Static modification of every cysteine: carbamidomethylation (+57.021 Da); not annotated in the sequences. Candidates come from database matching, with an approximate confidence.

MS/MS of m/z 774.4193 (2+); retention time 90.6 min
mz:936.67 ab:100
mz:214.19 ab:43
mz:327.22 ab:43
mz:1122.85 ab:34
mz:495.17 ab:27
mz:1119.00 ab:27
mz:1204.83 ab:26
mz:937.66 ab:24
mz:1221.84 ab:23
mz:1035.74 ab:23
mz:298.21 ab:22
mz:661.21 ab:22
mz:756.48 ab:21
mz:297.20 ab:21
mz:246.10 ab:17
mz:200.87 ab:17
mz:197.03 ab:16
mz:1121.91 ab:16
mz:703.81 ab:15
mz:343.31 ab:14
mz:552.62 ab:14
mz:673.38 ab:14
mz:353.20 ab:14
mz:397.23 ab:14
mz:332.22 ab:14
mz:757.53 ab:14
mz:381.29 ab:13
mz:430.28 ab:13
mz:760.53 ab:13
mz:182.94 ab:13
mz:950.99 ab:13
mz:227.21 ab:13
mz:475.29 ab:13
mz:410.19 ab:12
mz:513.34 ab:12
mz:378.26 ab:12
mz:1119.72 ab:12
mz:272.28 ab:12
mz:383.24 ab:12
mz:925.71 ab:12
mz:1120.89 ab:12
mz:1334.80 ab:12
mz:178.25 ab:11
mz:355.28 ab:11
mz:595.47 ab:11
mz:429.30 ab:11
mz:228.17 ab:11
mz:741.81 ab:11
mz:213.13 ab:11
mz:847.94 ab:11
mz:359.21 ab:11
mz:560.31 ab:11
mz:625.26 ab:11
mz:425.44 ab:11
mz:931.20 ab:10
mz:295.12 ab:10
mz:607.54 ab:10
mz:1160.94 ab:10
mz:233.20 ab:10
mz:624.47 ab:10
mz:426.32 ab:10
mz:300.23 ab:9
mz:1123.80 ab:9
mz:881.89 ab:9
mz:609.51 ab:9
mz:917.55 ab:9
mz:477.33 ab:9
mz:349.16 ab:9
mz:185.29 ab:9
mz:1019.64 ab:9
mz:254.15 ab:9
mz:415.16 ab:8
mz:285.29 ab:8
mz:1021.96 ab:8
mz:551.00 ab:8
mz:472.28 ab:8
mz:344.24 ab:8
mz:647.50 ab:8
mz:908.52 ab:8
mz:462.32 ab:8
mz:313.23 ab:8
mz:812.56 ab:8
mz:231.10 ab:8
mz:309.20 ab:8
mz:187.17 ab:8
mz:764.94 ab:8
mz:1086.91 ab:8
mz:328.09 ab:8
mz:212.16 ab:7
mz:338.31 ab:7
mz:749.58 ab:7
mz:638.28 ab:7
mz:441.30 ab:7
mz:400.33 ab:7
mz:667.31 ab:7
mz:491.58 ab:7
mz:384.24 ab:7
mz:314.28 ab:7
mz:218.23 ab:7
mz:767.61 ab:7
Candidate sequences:
1. VNIVSVPFDDLTTK (0.99)
PTMs: none; Formula: C70H114N16O23; Bond coverage: 6 of 13; Taxon: Deinococcus radiodurans; Neutral mass: 1546.824 Da
Peak labels: 462.32 (y4+), 936.67 (y8+), 1035.74 (y9+), 1122.85 (y10+), 1221.84 (y11+), 1334.80 (y12+), 214.19 (b2+), 327.22 (b3+), 513.34 (b5+), 1086.91 (b10+), 309.20 (b3-H2O+), 595.47 (b6-NH3+), 937.66 (y8+ 13C), 1123.80 (y10+ 13C)

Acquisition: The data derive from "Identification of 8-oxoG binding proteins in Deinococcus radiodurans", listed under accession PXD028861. Sample organism: Deinococcus radiodurans R1 = ATCC 13939 = DSM 20539. Conditions of this sample: strain: R1 (ATCC 13939); material: whole-cell lysate; genotype: wild type; treatment: 8-oxoG-modified RNA bait; medium: TGY; time: harvested at OD600 0.8; extract: RNA affinity pull-down eluate. The peptides result from digestion with trypsin. Peptides were fragmented with HCD. Fragments were measured at unit resolution, so match them within 0.5 m/z.